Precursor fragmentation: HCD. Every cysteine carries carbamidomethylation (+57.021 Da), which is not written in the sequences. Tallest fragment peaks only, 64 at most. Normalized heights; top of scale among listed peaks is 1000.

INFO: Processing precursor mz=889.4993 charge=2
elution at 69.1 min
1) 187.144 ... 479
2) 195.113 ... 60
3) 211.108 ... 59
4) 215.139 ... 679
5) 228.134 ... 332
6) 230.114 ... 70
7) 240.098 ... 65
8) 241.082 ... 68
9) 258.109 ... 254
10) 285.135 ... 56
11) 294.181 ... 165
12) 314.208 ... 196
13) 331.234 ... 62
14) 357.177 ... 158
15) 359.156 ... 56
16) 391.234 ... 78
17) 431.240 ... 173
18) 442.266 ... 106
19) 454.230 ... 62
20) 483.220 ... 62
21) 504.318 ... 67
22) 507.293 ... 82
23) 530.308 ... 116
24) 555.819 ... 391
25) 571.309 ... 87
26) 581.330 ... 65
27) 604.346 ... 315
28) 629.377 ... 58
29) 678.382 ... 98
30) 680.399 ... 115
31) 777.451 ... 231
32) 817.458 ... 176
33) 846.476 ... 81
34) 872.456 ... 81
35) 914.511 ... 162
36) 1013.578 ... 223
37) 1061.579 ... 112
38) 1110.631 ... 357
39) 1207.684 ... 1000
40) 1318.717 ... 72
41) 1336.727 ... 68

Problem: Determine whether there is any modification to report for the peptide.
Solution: No modifications to list.

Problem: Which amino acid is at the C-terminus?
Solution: Lysine, K.

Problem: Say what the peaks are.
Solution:
m/z 294.181: y2 +FK
m/z 431.240: y3 +H
m/z 530.308: y4 +V
m/z 629.377: y5 +V
m/z 817.458: y7 +ST
m/z 1013.578: y9 +PV
m/z 507.293: y9^2
m/z 1110.631: y10 +P
m/z 555.819: y10^2
m/z 1207.684: y11 +P
m/z 604.346: y11^2
m/z 1336.727: y12 +E
m/z 215.139: b2 +TL
m/z 314.208: b3 +V
m/z 442.266: b4 +Q
m/z 571.309: b5 +E
m/z 1318.717: y12-H2O
m/z 187.144: a2
m/z 195.113: int PP
m/z 228.134: int VQ
m/z 230.114: int QE-CO
m/z 240.098: int QE-H2O
m/z 258.109: int QE
m/z 285.135: int HF
m/z 357.177: int VQE
m/z 391.234: int PPPV
m/z 454.230: int VQEP
m/z 581.330: int PPVSTV

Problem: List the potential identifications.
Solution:
#1 TLVQEPPPVSTVVHFK	0.99